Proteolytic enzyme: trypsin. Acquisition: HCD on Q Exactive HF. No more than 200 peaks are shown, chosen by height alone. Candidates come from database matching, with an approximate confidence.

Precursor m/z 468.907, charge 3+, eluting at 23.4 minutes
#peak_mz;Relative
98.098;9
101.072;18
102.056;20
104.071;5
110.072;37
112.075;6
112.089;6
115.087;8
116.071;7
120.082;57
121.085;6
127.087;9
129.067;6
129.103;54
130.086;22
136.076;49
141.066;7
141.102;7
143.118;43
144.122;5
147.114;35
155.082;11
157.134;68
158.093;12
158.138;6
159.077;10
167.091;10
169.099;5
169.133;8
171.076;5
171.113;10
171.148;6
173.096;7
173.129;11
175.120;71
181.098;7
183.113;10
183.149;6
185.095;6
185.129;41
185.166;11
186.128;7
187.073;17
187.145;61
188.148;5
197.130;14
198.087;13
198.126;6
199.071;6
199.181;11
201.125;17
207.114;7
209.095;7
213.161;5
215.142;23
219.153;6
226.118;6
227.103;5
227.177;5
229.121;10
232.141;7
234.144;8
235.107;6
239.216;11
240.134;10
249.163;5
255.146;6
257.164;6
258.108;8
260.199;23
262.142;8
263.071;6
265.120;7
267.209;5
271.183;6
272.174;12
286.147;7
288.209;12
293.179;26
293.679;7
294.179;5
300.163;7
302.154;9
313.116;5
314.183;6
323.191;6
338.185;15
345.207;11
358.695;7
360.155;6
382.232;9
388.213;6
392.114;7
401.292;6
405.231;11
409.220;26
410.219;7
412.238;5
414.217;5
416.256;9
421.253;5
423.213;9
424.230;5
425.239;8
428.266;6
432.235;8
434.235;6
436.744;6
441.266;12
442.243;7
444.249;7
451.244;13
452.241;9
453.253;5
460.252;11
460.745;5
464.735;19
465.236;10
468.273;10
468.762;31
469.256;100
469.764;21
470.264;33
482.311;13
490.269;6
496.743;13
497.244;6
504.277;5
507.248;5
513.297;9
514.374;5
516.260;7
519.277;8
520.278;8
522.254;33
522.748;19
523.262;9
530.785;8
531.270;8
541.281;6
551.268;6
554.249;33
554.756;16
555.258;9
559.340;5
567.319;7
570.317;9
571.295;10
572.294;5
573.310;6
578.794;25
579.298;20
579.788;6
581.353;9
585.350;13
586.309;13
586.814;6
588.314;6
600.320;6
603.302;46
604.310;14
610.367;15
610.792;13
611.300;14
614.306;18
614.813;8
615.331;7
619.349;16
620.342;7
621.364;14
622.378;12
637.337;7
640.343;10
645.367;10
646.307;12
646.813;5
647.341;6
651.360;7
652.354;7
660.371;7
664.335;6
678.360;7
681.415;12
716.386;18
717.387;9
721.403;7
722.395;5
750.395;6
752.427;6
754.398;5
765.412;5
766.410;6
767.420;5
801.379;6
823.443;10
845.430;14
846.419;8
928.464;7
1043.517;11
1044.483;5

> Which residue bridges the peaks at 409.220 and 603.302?
Gap: 194.082 | Match: histidine (H) with carbamidomethylation | Residue mass: 194.080

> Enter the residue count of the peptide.
It contains 11 residues.

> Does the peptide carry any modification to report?
Yes. Present: oxidation on M5 and carbamidomethylation on H8.

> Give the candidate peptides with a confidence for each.
1. LALDM[+15.9949]EIH[+57.0215]AYR | 0.90

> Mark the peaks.
102.06 (imm E), 110.07 (imm H), 136.08 (imm Y), 157.13 (a2), 158.09 (y1-NH3), 158.14 (a2 13C), 175.12 (y1), 185.13 (b2), 302.15 (y4++), 338.19 (y2), 358.70 (y5++), 392.11 (internal DM[+15.9949]E), 409.22 (y3), 414.22 (y6-H2O++), 423.21 (y6++), 522.25 (y8-CH4SO++), 554.25 (y8++), 554.76 (y8++ 13C), 555.26 (y8++ 13C2), 578.79 (y9-CH4SO++), 579.30 (y9-CH4SO++ 13C), 603.30 (y4), 604.31 (y4 13C), 610.79 (y9++), 646.31 (y10++), 646.81 (y10++ 13C), 716.39 (y5), 717.39 (y5 13C), 845.43 (y6), 928.46 (y7-CH4SO)